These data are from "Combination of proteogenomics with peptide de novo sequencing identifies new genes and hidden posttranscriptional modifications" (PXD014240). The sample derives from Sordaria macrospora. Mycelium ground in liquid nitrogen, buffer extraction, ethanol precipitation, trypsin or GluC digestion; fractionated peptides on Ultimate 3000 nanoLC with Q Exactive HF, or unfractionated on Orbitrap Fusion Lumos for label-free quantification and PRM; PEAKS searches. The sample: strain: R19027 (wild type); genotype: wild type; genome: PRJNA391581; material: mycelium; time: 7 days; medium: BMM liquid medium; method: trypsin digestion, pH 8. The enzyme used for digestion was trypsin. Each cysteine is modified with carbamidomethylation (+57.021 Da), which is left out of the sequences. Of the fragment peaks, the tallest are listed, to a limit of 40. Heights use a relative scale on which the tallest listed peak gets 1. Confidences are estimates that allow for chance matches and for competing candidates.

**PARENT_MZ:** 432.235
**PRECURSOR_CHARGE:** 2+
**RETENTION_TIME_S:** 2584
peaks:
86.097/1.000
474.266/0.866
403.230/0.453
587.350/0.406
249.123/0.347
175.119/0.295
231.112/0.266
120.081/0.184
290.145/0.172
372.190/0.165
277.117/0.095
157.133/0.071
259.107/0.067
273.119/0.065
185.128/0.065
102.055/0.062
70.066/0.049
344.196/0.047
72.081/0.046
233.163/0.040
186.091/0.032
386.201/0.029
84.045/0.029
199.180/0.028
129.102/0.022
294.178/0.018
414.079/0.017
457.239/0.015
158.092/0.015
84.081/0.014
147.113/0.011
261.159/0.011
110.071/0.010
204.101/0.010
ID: EFLALDR
Probability: 99%
Other possibilities: none in contention
PTMs: none
Chemical formula: C39H62N10O12
Monoisotopic mass: 862.4549 Da
Matched intensity: 89%
Bond coverage: 5 of 6
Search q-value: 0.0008
Protein: Pre-mRNA-processing factor 39 (SMACR_04574, A0A8S9A5R6)
Residues: 522-528
Interpreted peaks: imm(L/I) 86.097, y4 474.266, y3 403.230, y5 587.350, a2 249.123, y1 175.119, imm(F) 120.081, y2 290.145, b3-18 372.190, b2 277.117, int(LA-28) 157.133, b2-18 259.107, y2-17 273.119, int(LA) 185.128, a1 102.055, int(FL-28) 233.163, y3-17 386.201, imm(E-18) 84.045, y5^2+ 294.178, y4-17 457.239, y1-17 158.092, int(FL) 261.159